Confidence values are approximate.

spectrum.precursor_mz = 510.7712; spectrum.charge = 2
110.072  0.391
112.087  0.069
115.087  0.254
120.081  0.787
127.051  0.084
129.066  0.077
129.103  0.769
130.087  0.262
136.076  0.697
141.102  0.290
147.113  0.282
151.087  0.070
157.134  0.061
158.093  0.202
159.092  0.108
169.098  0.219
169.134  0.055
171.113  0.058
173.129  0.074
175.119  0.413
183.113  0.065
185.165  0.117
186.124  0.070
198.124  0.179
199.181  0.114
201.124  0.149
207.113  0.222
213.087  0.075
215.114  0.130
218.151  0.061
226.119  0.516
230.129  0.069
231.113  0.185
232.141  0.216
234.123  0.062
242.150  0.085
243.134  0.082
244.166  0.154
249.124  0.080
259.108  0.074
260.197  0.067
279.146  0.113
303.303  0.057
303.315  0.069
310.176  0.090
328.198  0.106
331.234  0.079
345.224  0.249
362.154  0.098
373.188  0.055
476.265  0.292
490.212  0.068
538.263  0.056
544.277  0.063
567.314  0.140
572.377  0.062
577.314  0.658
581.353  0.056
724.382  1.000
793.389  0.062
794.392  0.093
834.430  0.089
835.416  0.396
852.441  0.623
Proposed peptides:
#1 APQFTMLGR (prob. 0.99)
Protein match: Ciliary microtubule associated protein 1B (Cimap1b, Q5M8M2); Measured neutral mass: 1019.528 Da
Peak assignments:
y1 175.12
y2 232.14
y3 345.22
y4 476.27
y5 577.31
y6 724.38
y7 852.44
b2 169.10
y1-NH3 158.09
y2-NH3 215.11
y3-NH3 328.20
y7-H2O 834.43
y7-NH3 835.42
b2-H2O 151.09
b3-H2O 279.15
a2 141.10
int(LG) 171.11
int(PQ-CO) 198.12
int(PQ) 226.12
int(FT-H2O) 231.11
int(FT) 249.12
int(PQF) 373.19
imm. R-NH3 112.09
imm. F 120.08

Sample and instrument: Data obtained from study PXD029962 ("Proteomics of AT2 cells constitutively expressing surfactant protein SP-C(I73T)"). The sample analysed here came from Mus musculus. Proteolytic enzyme: trypsin. MS/MS on Q Exactive HF, fragmentation by HCD.